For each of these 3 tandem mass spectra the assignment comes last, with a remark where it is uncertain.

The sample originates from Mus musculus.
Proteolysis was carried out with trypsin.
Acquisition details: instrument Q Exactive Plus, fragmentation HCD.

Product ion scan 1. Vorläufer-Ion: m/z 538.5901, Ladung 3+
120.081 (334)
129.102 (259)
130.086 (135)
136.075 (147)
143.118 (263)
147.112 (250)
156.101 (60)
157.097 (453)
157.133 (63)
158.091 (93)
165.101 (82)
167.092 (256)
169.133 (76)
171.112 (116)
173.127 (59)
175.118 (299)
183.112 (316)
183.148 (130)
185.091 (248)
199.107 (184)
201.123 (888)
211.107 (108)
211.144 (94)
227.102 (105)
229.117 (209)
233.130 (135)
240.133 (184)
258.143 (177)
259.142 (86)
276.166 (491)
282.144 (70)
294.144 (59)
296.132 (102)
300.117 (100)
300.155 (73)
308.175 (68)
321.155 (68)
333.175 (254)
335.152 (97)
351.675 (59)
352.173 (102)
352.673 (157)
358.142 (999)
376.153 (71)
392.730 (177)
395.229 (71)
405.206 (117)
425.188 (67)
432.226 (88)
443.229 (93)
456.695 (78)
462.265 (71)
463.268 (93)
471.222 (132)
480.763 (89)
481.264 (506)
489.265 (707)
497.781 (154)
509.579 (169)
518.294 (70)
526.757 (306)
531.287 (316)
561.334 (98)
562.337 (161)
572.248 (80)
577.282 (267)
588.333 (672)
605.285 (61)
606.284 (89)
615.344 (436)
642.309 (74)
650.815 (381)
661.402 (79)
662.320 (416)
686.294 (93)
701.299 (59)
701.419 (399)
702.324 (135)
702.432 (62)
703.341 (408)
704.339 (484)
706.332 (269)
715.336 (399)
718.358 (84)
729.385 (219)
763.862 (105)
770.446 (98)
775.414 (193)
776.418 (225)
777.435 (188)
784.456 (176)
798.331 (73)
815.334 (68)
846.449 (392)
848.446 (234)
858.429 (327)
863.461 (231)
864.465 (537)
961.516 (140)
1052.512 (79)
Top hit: SPEFTH[Carbamidomethyl]ENPLETR [90%]
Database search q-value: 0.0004
Identified fragments:
* 175.12 = y1 +R
* 276.17 = y2 +T
* 405.21 = y3 +E
* 518.29 = y4 +L
* 615.34 = y5 +P
* 308.18 = y5++
* 729.39 = y6 +N
* 858.43 = y7 +E
* 1052.51 = y8 +H[Carbamidomethyl]
* 526.76 = y8++
* 577.28 = y9++ +T
* 650.82 = y10++ +F
* 715.34 = y11++ +E
* 763.86 = y12++ +P
* 509.58 = y12+++
* 185.09 = b2 +SP
* 158.09 = y1-NH3
* 259.14 = y2-NH3
* 642.31 = y10-NH3++
* 706.33 = y11-H2O++
* 157.10 = a2
* 572.25 = internal EFTH[Carbamidomethyl]
* 120.08 = F immonium

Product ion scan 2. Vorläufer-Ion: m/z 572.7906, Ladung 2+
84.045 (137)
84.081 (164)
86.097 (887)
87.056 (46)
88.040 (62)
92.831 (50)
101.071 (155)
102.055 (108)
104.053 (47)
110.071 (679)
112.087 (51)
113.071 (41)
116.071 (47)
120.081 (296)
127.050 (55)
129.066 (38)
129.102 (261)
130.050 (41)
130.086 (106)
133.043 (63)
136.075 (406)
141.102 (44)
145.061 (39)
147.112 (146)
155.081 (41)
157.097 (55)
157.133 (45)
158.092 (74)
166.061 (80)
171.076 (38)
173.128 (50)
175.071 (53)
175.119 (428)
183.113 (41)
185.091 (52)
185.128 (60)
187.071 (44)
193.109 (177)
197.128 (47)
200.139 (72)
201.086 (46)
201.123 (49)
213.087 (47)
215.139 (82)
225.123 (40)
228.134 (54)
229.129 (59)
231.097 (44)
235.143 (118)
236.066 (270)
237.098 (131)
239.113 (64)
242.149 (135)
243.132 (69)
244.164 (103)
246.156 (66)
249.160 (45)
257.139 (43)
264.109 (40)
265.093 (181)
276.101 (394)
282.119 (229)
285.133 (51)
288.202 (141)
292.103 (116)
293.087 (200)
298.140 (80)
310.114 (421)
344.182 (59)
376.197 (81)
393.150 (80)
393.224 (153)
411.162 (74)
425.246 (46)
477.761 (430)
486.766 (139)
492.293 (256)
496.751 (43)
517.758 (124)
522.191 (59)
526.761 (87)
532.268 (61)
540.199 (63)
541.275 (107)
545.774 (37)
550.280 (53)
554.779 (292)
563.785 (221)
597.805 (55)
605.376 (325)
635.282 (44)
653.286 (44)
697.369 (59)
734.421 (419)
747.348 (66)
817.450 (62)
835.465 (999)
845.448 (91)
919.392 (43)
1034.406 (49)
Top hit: [Carbamidomethyl]-DHTEIVFAR [65%] or D[Carbamidomethyl]HTEIVFAR [15%] or DH[Carbamidomethyl]TEIVFAR [10%]
Identified fragments (first sequence):
* 175.12 = y1 +R
* 246.16 = y2 +A
* 393.22 = y3 +F
* 492.29 = y4 +V
* 605.38 = y5 +I
* 734.42 = y6 +E
* 835.47 = y7 +T
* 486.77 = y8++ +H
* 310.11 = b2 +[Carbamidomethyl]-DH
* 411.16 = b3 +T
* 540.20 = b4 +E
* 653.29 = b5 +I
* 158.09 = y1-NH3
* 229.13 = y2-NH3
* 376.20 = y3-NH3
* 817.45 = y7-H2O
* 477.76 = y8-H2O++
* 292.10 = b2-H2O
* 393.15 = b3-H2O
* 522.19 = b4-H2O
* 635.28 = b5-H2O
* 145.06 = a1
* 282.12 = a2
* 563.79 = p-H2O++
* 213.09 = internal TE-H2O
* 215.14 = internal EI-CO
* 225.12 = internal EI-H2O
* 231.10 = internal TE
* 239.11 = internal HT
* 243.13 = internal EI
* 344.18 = internal TEI
* 84.05 = E-H2O immonium
* 86.10 = L/I immonium
* 88.04 = D immonium
* 102.06 = E immonium
* 110.07 = H immonium
* 112.09 = R-NH3 immonium
* 120.08 = F immonium

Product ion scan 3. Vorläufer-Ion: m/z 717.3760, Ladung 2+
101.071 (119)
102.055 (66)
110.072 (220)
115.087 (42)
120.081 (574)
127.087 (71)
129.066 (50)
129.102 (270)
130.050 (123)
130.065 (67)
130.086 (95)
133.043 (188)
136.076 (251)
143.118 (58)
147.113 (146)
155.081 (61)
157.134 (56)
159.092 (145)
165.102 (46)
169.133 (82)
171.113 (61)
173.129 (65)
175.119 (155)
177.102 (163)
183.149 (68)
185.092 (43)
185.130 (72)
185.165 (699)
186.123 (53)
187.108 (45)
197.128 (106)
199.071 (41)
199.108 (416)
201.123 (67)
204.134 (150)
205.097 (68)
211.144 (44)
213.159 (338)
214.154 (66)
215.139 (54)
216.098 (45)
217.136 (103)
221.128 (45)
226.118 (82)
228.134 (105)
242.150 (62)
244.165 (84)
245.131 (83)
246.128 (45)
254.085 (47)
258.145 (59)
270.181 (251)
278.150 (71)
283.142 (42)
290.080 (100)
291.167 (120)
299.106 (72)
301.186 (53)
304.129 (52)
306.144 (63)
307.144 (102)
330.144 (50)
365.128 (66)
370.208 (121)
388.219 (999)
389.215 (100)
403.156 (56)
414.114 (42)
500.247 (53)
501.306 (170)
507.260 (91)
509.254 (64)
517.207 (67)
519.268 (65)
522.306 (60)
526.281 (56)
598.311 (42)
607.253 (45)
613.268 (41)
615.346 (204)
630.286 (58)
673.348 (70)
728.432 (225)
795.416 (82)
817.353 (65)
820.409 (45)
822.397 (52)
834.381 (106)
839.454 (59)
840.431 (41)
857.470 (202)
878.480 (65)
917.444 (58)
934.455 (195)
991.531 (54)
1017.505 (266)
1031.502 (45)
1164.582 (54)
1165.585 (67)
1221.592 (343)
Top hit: VLGFC[Carbamidomethyl]Q[Deamidated]LNLPSGK [99%]
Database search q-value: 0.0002
Identified fragments:
* 147.11 = y1 +K
* 204.13 = y2 +G
* 291.17 = y3 +S
* 388.22 = y4 +P
* 501.31 = y5 +L
* 615.35 = y6 +N
* 728.43 = y7 +L
* 857.47 = y8 +Q[Deamidated]
* 1017.51 = y9 +C[Carbamidomethyl]
* 509.25 = y9++
* 1164.58 = y10 +F
* 1221.59 = y11 +G
* 213.16 = b2 +VL
* 270.18 = b3 +G
* 129.10 = y1-H2O
* 130.09 = y1-NH3
* 186.12 = y2-H2O
* 187.11 = y2-NH3
* 370.21 = y4-H2O
* 839.45 = y8-H2O
* 500.25 = y9-H2O++
* 185.17 = a2
* 143.12 = internal LG-CO
* 171.11 = internal LG
* 177.10 = internal GF-CO
* 183.15 = internal LP-CO
* 185.09 = internal PS
* 205.10 = internal GF
* 211.14 = internal LP
* 228.13 = internal LN
* 290.08 = internal C[Carbamidomethyl]Q[Deamidated]
* 365.13 = internal GFC[Carbamidomethyl]
* 517.21 = internal C[Carbamidomethyl]Q[Deamidated]LN
* 120.08 = F immonium
* 133.04 = C(cam) immonium
* 1165.59 = y10 iso1